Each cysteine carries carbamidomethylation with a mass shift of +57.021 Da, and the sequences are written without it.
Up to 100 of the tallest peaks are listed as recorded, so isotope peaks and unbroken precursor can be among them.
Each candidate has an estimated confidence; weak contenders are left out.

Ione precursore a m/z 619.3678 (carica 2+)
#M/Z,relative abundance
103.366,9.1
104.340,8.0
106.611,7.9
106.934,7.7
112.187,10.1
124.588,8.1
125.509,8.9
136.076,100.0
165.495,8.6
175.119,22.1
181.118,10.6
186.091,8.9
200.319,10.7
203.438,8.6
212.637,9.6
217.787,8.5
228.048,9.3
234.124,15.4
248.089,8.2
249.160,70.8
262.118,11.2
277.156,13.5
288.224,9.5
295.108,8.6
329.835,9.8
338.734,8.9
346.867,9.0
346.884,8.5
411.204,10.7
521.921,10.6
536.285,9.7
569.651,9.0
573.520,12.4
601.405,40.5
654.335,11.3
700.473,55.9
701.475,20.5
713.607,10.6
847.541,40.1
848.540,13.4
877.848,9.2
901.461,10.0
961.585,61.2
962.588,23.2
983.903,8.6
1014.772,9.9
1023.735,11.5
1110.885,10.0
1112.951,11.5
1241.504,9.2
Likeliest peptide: YLNFVSIILR (prob. 0.99)
Mods: none | Calculated mass: 1236.7230 Da | Protein's organism: Homo sapiens | Order not fixed by the main ion series: Y1-L2, S6-L9
Ions assigned:
- 136.076: immonium Y
- 175.119: y1
- 234.124: internal-NF-CO
- 249.160: a2
- 262.118: internal-NF
- 277.156: b2
- 601.405: y5
- 700.473: y6
- 701.475: y6 13C
- 847.541: y7
- 848.540: y7 13C
- 961.585: y8
- 962.588: y8 13C

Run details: The material is from Homo sapiens. The enzyme used for digestion was trypsin. Precursor fragmentation: HCD.